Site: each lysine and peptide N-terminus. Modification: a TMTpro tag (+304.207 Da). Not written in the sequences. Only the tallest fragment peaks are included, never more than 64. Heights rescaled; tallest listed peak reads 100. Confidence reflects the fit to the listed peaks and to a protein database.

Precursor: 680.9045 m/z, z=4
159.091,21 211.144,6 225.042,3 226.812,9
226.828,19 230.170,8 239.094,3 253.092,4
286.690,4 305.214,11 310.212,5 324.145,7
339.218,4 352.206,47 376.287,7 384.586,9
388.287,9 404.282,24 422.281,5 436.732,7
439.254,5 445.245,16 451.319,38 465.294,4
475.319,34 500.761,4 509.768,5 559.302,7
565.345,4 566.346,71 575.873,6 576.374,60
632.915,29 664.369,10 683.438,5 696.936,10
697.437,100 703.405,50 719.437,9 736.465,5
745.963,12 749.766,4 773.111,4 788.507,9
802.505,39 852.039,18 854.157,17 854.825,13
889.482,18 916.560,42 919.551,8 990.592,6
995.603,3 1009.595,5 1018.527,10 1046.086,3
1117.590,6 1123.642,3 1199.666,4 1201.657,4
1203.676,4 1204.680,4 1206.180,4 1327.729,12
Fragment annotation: 451.319 y1 +K, 566.346 y2 +D, 703.405 y3 +H, 352.206 y3++, 889.482 y4 +W, 445.245 y4++, 1018.527 y5 +E, 509.768 y5++, 1117.590 y6 +V, 559.302 y6++, 1327.729 y8 +PI, 664.369 y8++, 1123.642 y13++, 773.111 y14+++ +A, 404.282 b1 +V, 475.319 b2 +A, 719.437 b4 +PF, 576.374 b5++ +K, 632.915 b6++ +I, 697.437 b7++ +E, 745.963 b8++ +P, 802.505 b9++ +I, 852.039 b10++ +V, 916.560 b11++ +E, 1009.595 b12++ +W, 436.732 y4-NH3++, 500.761 y5-H2O++, 376.287 a1, 211.144 int(PI), 253.092 int(HD), 310.212 int(PIV), 324.145 int(WH), 439.254 int(EPIV), 919.551 int(PFKIE), 159.091 W immonium, 305.214 tag ion
Match: VAPFKIEPIVEWHDK (prob. 99%)
PTMs: only the fixed ones
Calculated monoisotopic mass: 2719.5883 Da
Error: +0.2 ppm
Intensity explained: 80%
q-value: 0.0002
Species: Bdellovibrio bacteriovorus
Precursor neutral mass: 2719.589 Da
Order taken from the database: P3-F4

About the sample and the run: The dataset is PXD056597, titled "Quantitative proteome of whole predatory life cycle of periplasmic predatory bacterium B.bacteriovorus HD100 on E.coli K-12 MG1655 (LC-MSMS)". The sample was sourced from Bdellovibrio bacteriovorus HD100. The sample: strain: HD100 and K-12 MG1655; material: cell pellet; genotype: wild type; medium: Ca/HEPES buffer. The protease used was trypsin. Measurements were performed with Orbitrap Fusion Lumos as the instrument.